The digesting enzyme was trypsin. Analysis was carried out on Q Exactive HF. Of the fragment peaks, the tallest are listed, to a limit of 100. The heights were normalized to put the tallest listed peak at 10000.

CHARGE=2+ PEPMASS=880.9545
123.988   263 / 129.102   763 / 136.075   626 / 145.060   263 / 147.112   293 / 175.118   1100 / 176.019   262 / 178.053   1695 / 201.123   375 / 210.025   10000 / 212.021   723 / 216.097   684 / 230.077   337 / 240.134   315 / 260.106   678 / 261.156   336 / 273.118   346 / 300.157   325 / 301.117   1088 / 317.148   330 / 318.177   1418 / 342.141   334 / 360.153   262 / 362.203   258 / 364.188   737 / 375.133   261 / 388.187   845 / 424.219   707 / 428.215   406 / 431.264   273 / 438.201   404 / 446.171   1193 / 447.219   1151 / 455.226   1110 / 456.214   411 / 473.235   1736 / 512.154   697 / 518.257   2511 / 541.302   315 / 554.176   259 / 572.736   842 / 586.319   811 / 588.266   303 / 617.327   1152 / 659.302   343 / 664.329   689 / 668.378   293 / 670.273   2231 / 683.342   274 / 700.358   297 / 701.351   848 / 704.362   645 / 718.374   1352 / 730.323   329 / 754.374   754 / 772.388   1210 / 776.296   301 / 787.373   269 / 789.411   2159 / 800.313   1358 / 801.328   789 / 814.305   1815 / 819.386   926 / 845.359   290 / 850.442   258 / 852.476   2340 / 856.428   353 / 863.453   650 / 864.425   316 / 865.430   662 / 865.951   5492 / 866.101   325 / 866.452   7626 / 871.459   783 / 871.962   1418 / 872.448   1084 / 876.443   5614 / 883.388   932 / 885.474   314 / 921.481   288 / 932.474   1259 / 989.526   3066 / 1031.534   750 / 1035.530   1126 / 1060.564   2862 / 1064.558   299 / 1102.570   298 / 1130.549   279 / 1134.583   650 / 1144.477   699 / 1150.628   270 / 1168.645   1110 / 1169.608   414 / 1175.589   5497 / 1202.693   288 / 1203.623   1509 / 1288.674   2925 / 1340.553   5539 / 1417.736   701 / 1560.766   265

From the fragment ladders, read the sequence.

For precursor m/z 880.9545 and charge 2+: neutral mass 1759.894 Da.

y-ion ladder, read starting at the C-terminus, from H2O plus a proton (19.018):
y1 147.112: +128.094 = K
y2 261.156: +114.044 = N
y3 318.177: +57.021 = G
y4 447.219: +129.042 = E
y5 518.257: +71.038 = A
y6 617.327: +99.070 = V
y7 718.374: +101.047 = T
y8 789.411: +71.037 = A
y9 876.443: +87.032 = S
y10 989.526: +113.083 = L/I
y11 1060.564: +71.038 = A
y12 1175.589: +115.025 = D
y13 1288.674: +113.085 = L/I
Spacing between the final y ion and MH+: 472.23 = residues left unassigned

The b-ion series, read from the N-terminus, with a start of 1.007 (one proton):
b2 201.123: +200.116 = a gap that may be L/I + S, or T + V (this step gives no order)
b? 473.235: +272.112 = residues left unassigned
b? 586.319: +113.084 = L/I
b? 701.351: +115.032 = D
b? 772.388: +71.037 = A
b? 885.474: +113.086 = L/I

Combined: (200.116 Da)(272.112 Da)LDALSATVAEGNK. These steps give only the mass of each gap. Each L may be isoleucine.

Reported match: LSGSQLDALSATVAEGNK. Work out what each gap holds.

200.116 Da is LS, whose residues add up to 200.116.
272.112 Da is GSQ, whose residues add up to 272.112.
The peptide's calculated mass is 1759.895 Da.

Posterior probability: 0.99
Matched peaks: 129.102 y1-H2O, 147.112 y1, 201.123 b2, 240.134 b3-H2O, 261.156 y2, 273.118 int(GSQ), 300.157 int(LDA), 301.117 int(EGN), 318.177 y3, 360.153 int(SGSQ), 428.215 int(QLDA), 447.219 y4, 455.226 b5-H2O, 473.235 b5, 518.257 y5, 586.319 b6, 617.327 y6, 683.342 b7-H2O, 700.358 y7-H2O, 701.351 b7, 718.374 y7, 754.374 b8-H2O, 772.388 b8, 789.411 y8, 872.448 precursor-NH3²⁺, 876.443 y9, 885.474 b9, 989.526 y10, 1060.564 y11, 1175.589 y12, 1288.674 y13